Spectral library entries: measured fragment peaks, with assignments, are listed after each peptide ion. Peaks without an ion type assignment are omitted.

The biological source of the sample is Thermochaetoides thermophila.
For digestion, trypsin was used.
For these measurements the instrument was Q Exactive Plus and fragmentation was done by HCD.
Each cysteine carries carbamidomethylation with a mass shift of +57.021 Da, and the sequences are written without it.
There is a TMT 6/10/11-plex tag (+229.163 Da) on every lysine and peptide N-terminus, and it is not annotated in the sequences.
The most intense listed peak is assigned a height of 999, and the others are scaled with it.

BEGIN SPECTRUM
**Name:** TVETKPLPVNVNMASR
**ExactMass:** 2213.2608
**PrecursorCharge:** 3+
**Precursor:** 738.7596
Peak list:
175.118: 263 = y1+
230.170: 484 = tag ion
331.217: 180 = b1+
509.320: 828 = b5++
557.846: 122 = b6++
559.329: 180 = b3+
614.388: 999 = b7++
660.375: 101 = b4+
677.341: 96 = y6+
712.449: 217 = b9++
732.756: 281 = precursor-H2O+++
769.471: 311 = b10++
791.381: 155 = y7+
819.003: 144 = b11++
828.476: 172 = y13++
828.978: 203 = y13++ 13C
876.027: 240 = b12++
890.450: 105 = y8+
892.997: 128 = y14++
941.543: 87 = b13++
942.535: 240 = y15++
987.503: 986 = y9+
1100.588: 86 = y10+
1197.639: 695 = y11+
END SPECTRUM
Confidence: 0.99